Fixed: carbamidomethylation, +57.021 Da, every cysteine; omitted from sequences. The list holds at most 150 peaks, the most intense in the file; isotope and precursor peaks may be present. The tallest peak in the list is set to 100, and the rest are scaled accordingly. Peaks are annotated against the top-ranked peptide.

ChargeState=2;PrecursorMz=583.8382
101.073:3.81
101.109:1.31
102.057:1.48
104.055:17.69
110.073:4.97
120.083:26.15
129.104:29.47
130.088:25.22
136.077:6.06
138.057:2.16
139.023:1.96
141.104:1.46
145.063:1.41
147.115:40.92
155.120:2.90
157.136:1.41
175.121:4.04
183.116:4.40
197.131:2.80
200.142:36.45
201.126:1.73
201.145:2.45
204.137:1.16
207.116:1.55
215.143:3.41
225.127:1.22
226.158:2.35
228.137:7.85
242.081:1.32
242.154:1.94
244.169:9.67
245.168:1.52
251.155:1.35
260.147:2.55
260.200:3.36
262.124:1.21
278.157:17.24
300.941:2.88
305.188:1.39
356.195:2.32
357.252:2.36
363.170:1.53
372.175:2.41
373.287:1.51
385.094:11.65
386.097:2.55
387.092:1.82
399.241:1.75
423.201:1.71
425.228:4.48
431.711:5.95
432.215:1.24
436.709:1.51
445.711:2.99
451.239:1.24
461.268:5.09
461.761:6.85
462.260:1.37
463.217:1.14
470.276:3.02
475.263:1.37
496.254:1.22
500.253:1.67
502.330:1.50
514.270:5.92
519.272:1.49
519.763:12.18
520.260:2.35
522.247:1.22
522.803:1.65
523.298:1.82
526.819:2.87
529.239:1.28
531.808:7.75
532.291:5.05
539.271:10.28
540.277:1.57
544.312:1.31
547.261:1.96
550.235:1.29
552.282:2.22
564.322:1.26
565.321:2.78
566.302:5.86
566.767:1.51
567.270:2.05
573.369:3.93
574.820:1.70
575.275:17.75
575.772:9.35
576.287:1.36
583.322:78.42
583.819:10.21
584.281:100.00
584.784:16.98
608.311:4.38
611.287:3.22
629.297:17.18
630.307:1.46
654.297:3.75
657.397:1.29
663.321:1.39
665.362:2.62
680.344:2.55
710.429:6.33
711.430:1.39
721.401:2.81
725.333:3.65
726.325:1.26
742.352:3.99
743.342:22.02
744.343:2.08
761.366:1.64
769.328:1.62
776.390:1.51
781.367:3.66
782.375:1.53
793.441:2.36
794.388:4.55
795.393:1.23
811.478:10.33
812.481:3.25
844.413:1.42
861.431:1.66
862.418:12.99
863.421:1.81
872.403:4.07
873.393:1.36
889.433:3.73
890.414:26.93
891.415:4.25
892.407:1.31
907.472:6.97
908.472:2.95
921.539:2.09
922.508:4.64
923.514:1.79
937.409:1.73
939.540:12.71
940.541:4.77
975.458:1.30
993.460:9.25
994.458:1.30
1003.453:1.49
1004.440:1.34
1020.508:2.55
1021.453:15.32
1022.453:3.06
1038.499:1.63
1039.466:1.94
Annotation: 147.115 (y1); 260.200 (y2); 373.287 (y3); 502.330 (y4); 573.369 (y5); 710.429 (y6); 811.478 (y7); 939.540 (y8); 470.276 (y8++); 526.819 (y9++); 228.137 (b2); 356.195 (b3); 794.388 (b7); 907.472 (b8); 129.104 (y1-H2O); 130.088 (y1-NH3); 922.508 (y8-NH3); 461.268 (y8-H2O++); 461.761 (y8-NH3++); 200.142 (a2); 101.073 (imm(Q)); 101.109 (imm(K)); 102.057 (imm(E)); 110.073 (imm(H)); 201.145 (a2 iso1); 462.260 (y8-NH3++ iso1); 711.430 (y6 iso1); 795.393 (b7 iso1); 812.481 (y7 iso1); 908.472 (b8 iso1); 923.514 (y8-NH3 iso1); 940.541 (y8 iso1)
Candidate: NIQTHAELIK [confident]
Modified residues: none | Backbone bonds with an ion: 9 of 9

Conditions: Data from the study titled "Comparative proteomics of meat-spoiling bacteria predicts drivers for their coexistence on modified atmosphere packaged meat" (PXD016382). Experimental condition: material: bacterial cells; medium: meat simulation medium; time: exponential growth phase. Digested with trypsin. Tandem mass spectra were obtained on Q Exactive HF-X by means of HCD fragmentation.